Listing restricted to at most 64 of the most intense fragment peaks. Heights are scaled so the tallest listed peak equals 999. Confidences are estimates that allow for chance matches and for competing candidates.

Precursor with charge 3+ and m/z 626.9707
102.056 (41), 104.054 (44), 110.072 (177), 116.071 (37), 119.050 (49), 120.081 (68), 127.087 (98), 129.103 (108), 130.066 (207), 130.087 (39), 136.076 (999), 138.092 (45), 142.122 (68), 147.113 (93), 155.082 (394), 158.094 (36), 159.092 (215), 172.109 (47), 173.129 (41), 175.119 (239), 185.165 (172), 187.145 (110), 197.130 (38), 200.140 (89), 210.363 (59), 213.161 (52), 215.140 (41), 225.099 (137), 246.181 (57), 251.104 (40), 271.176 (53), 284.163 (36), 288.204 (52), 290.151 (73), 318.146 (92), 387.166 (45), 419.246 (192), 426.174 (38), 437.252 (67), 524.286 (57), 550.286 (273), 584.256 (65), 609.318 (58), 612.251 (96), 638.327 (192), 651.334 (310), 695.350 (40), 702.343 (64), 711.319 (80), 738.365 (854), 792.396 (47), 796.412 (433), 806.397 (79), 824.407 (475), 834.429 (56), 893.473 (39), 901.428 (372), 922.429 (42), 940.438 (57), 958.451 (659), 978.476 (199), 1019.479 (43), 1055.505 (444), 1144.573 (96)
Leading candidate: IVSHSGGWPGYSTMMIR - 99%
Formula: C83H127N23O23S2; Precursor mass error: -0.7 ppm; Cleavages seen: 13 of 16; Protein: Penicillin-binding protein 4* (pbpE, P32959)
Identified fragments:
175.119 → y1
288.204 → y2
419.246 → y3
550.286 → y4
651.334 → y5
738.365 → y6
901.428 → y7
958.451 → y8
1055.505 → y9
213.161 → b2
437.252 → b4
524.286 → b5
638.327 → b7
824.407 → b8
978.476 → b10
158.094 → y1-NH3
271.176 → y2-NH3
940.438 → y8-H2O
806.397 → b8-H2O
185.165 → a2
796.412 → a8
127.087 → internal PG-CO
155.082 → internal PG
225.099 → internal SH
251.104 → internal YS
318.146 → internal PGY
104.054 → imm M
110.072 → imm H
136.076 → imm Y
159.092 → imm W

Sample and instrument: Sample: Bacillus subtilis subsp. subtilis str. 168. Experimental condition: strain: 168. Digestion of the proteins employed trypsin. Measurements were performed with Q Exactive as the instrument.